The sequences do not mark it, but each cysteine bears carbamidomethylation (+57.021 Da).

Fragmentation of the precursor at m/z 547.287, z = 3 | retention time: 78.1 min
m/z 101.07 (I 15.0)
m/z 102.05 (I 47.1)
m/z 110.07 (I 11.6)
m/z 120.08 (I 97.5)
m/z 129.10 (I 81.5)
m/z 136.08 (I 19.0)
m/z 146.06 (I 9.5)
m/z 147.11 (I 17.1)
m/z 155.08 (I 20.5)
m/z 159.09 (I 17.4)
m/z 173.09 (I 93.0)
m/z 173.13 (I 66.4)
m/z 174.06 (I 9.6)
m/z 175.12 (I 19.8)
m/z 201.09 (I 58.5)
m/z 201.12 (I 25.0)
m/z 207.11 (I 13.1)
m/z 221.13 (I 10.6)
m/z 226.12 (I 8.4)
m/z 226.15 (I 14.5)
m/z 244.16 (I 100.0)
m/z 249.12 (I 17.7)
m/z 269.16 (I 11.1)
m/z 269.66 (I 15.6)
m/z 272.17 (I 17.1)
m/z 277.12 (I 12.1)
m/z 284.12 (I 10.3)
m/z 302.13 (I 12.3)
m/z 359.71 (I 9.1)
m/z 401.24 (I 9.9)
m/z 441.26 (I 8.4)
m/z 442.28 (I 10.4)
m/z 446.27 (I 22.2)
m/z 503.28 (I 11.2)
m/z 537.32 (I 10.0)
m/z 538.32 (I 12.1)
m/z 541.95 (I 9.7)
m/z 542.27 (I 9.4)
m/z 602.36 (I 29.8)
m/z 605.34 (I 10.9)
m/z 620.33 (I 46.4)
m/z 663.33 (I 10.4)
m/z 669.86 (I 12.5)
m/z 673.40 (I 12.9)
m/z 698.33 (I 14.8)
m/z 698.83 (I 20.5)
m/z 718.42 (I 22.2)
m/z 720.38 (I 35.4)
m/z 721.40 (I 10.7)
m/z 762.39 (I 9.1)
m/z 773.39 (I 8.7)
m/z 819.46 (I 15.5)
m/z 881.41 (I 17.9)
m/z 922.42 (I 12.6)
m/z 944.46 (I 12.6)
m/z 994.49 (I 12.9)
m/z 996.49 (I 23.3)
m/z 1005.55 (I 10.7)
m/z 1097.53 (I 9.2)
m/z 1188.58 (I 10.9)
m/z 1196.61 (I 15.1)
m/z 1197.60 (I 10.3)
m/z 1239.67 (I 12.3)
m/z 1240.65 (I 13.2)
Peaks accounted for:
147.11	y1
244.16	y2
1005.55	y8
503.28	y8(2+)
1239.67	y10
620.33	y10(2+)
669.86	y11(2+)
720.38	y12(2+)
201.09	b2
302.13	b3
129.10	y1-H2O
226.15	y2-H2O
284.12	b3-H2O
173.09	a2
102.05	Imm-E
120.08	Imm-F
159.09	Imm-W
Candidates, best first:
1. AETVSFSWNKFVPK | 0.90
Modifications: none
Molecular formula: C78H114N18O21
Calculated mass: 1638.8406 Da
Matched intensity: 49%
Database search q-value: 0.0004
Termini: one end was not made by the enzyme
Residues the ladder does not order: A1-E2, S5-F6, S7-V12

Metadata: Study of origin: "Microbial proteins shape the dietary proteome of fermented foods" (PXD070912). Protease for the digest: trypsin. Spectra were recorded on Orbitrap Exploris 480 using HCD fragmentation.